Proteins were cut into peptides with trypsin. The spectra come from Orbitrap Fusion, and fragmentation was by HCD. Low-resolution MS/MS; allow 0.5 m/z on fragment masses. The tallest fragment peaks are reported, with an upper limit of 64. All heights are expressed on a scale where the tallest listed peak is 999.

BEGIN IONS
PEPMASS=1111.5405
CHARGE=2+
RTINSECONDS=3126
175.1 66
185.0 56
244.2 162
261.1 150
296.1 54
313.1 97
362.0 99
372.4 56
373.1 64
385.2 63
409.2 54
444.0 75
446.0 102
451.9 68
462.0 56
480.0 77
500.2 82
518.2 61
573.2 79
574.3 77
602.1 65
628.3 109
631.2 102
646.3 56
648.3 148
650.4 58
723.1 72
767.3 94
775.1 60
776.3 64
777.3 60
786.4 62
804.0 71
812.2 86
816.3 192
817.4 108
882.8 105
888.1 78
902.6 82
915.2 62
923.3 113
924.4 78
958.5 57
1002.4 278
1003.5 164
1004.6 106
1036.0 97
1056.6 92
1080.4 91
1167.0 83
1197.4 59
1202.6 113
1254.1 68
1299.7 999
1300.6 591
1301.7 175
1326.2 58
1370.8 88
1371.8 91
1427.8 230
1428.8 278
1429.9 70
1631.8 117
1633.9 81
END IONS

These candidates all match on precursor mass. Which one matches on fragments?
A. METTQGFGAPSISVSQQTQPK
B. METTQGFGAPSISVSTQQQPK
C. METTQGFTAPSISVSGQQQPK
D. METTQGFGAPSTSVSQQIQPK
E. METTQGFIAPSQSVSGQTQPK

Candidate B.

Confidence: 0.99
Interpreted peaks:
244.2: y2
261.1: b2
362.0: b3
372.4: y3
500.2: y4
573.2: b5-H2O
628.3: y5
631.2: b6-NH3
648.3: b6
650.4: y12²⁺
767.3: a7
816.3: y7
817.4: y7 isotope
923.3: b9
924.4: b9 isotope
1002.4: b10-H2O or y9
1202.6: y11
1299.7: y12
1300.6: y12 isotope
1370.8: y13
1371.8: y13 isotope
1427.8: y14
1631.8: y16